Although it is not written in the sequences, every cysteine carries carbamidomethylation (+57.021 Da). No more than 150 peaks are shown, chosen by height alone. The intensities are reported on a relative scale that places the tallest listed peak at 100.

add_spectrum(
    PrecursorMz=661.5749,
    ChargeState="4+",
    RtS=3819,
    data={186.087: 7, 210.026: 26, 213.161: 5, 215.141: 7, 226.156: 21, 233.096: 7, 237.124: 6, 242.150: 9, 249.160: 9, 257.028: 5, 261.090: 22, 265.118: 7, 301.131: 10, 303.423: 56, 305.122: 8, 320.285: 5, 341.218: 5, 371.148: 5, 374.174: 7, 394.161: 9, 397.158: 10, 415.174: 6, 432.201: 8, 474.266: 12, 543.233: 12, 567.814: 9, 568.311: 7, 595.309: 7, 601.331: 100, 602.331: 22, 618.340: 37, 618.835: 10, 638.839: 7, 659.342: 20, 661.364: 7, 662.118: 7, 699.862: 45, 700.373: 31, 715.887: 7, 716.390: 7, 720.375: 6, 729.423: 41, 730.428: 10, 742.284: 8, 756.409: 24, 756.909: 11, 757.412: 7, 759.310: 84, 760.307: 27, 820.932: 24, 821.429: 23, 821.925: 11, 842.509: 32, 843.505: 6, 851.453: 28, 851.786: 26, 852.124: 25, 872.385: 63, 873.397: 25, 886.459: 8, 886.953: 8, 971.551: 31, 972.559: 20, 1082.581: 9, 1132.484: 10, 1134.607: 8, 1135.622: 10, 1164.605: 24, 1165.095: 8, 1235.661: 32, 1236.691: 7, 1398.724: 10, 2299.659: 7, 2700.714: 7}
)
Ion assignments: 226.16 (int(KP)), 233.10 (int(ME-CO)), 237.12 (int(YT-CO)), 261.09 (int(ME)), 265.12 (int(YT)), 301.13 (b2), 371.15 (b6-H2O²⁺), 374.17 (int(LME)), 394.16 (int(TYE)), 397.16 (b3-H2O), 415.17 (b3), 543.23 (b4), 567.81 (y9²⁺), 568.31 (y9²⁺ M+1), 601.33 (y5), 602.33 (y5 M+1), 618.34 (y10²⁺), 699.86 (y11²⁺), 729.42 (y6), 730.43 (y6 M+1), 742.28 (b6-NH3), 756.41 (y12²⁺), 756.91 (y12²⁺ M+1), 757.41 (y12²⁺ M+2), 759.31 (b6), 760.31 (b6 M+1), 820.93 (y13²⁺), 821.43 (y13²⁺ M+1), 821.93 (y13²⁺ M+2), 842.51 (y7), 843.51 (y7 M+1), 872.39 (b7), 886.46 (y14²⁺), 886.95 (y14²⁺ M+1), 971.55 (y8), 972.56 (y8 M+1), 1132.48 (b9), 1134.61 (y9), 1235.66 (y10), 1398.72 (y11)
ID: HYNQTDLMELYTYELKPTVER (confidence 0.99)
Modified residues: none
Elemental formula: C118H179N29O38S
Monoisotopic mass: 2642.2687 Da
Explained intensity: 65%
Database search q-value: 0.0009
Protein's organism: Drosophila virilis
Precursor neutral mass: 2642.270 Da
Order not shown by the fragments: H1-Y2, T5-D6, P17-R21

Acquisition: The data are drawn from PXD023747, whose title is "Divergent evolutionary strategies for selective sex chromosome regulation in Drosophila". Sampled organism(s): Drosophila virilis. Protease: trypsin. The spectra come from Q Exactive HF, and fragmentation was by HCD.